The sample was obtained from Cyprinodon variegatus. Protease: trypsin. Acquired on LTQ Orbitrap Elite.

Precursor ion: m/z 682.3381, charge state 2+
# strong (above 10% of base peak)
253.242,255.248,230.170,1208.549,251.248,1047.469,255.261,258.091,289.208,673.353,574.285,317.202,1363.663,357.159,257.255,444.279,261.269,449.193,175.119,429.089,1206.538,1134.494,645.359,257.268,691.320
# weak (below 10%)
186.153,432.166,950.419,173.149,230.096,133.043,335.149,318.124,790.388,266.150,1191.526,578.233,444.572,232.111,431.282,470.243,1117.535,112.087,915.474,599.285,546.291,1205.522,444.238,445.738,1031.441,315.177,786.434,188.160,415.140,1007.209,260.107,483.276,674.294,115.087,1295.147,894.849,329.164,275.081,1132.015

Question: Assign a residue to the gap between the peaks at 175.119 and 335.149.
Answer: The spacing of 160.030 matches cysteine (C) with carbamidomethylation, whose residue mass is 160.031.

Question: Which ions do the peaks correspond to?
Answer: y1 = 175.119, y2 = 335.149, y3 = 449.193, y4 = 578.233, y5 = 691.320, y6 = 790.388, y7 = 950.419, y8 = 1047.469, b1 = 317.202, b3 = 574.285, b4 = 673.353, b5 = 786.434, b6 = 915.474, y2-NH3 = 318.124, y3-NH3 = 432.166, y5-NH3 = 674.294, a1 = 289.208, a3 = 546.291, a4 = 645.359, prec = 1363.663, internal-PC[Carbamidomethyl]V = 357.159, internal-PC[Carbamidomethyl]VL = 470.243, internal-PC[Carbamidomethyl]VLE = 599.285, R-NH3 immonium = 112.087, C(cam) immonium = 133.043, tag ion = 230.170

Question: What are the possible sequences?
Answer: [TMT6plex]-SPC[Carbamidomethyl]VLENC[Carbamidomethyl]R
How sure: 99%
Could also be: n/a

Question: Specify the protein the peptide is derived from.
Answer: Aldehyde dehydrogenase 9 family, member A1a, tandem duplicate 2 (A0A3Q2CWT6), residues 385 to 393.

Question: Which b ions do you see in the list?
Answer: b1, b3, b4, b5 and b6.

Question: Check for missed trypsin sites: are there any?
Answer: Missed cleavages: none.